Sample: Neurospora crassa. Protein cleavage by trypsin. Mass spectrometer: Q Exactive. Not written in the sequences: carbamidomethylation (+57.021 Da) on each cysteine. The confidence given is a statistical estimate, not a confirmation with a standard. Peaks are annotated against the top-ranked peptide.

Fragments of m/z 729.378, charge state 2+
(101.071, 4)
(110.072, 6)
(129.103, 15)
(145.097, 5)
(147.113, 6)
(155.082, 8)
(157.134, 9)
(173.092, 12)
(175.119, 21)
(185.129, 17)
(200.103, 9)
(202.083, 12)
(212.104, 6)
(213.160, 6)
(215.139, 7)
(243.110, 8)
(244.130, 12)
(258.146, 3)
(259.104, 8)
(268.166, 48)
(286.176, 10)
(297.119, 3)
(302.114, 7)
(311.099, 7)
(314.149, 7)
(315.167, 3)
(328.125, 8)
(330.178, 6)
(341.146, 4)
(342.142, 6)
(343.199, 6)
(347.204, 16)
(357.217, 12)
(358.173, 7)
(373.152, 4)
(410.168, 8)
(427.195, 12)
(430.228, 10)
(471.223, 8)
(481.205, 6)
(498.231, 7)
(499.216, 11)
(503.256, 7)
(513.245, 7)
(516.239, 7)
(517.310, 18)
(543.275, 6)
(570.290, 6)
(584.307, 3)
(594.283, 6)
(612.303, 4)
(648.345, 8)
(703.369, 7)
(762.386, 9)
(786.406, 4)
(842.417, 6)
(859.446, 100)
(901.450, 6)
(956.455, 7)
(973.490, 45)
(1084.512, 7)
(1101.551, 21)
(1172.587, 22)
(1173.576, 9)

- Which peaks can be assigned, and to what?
  y(8) at 859.446; b(3)-H2O at 268.166; y(9) at 973.490; y(11) at 1172.587; y(1) at 175.119; y(10) at 1101.551; y(5) at 517.310; internal IA at 185.129; y(3) at 347.204; b(4) at 357.217; b(2) at 173.092; b(3) at 286.176; y(8)++ at 430.228; y(7) at 762.386; internal AQ at 200.103; internal IA-CO at 157.134; y(6) at 648.345; internal QN at 243.110; b(2)-H2O at 155.082; internal AQN at 314.149; y(10)-NH3 at 1084.512; y(9)-NH3 at 956.455; internal TI at 215.139; internal GITA at 343.199; y(3)-NH3 at 330.178; y(8)-NH3 at 842.417; internal NP at 212.104; a(2) at 145.097; immonium Q at 101.071

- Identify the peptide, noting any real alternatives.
  1. ATIAQNPNMGITAR (99%)

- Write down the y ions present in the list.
  y1, y3, y5, y6, y7, y8, y9, y10 and y11.

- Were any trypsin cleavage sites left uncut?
  No missed sites.